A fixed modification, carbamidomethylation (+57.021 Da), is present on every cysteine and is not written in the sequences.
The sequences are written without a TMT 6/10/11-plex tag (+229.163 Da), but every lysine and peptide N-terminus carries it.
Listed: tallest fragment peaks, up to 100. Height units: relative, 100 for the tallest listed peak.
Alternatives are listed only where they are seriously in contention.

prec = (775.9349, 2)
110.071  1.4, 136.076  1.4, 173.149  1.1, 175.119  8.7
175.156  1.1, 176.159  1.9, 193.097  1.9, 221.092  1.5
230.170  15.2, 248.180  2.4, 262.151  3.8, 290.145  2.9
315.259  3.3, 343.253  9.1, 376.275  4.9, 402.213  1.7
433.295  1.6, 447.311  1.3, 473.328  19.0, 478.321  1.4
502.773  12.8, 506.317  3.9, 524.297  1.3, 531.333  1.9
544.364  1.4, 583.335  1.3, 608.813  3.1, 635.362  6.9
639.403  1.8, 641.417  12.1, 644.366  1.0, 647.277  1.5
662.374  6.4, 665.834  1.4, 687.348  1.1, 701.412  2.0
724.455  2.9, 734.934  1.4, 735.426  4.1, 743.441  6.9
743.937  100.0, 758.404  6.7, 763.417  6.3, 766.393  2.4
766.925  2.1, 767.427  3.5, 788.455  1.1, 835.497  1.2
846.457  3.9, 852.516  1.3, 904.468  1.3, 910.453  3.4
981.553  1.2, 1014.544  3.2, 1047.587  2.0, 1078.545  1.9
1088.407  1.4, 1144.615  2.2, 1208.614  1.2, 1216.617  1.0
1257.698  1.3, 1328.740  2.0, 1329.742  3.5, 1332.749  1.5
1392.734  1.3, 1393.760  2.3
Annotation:
ion	m/z
y1 +K	376.275
y2 +P	473.328
y3 +A	544.364
y4 +P	641.417
y5 +M(+15.99)	788.455
y8 +YEQ	1208.614
b1 +L	343.253
b2 +Y	506.317
b3 +E	635.362
b4 +Q	763.417
b5 +M(+15.99)	910.453
b7 +PA	1078.545
y5-CH4SO	724.455
y6-CH4SO	852.516
y7-CH4SO	981.553
y8-CH4SO	1144.615
b5-CH4SO	846.457
b7-CH4SO	1014.544
a1	315.259
a2	478.321
a4	735.426
precursor-CH4SO 2+	743.937
precursor-H2O 2+	766.925
precursor-NH3 2+	767.427
imm Y	136.076
cleaved tag	230.170
First choice: LYEQM(+15.99)PAPK (confident, 99%)
Modifications: oxidation on M5 | Chemical formula: C65[13C]8H117N13[15N]2O19S | Monoisotopic mass: 1549.8580 Da | Error: -1.8 ppm | Species: Oceanidesulfovibrio marinus | Neutral mass: 1549.855 Da | Stretches of unproven order: none

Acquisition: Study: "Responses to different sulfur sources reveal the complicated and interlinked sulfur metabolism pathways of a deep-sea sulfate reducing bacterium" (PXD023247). The sample was obtained from Oceanidesulfovibrio marinus. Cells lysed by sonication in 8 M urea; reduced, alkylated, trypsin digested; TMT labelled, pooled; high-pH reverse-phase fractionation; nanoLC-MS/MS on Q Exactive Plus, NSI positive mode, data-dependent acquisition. Experimental condition: run type: fraction series; strain: CS1; material: cells. For digestion, trypsin was used. Instrument used: Q Exactive Plus. Fragmentation used: HCD.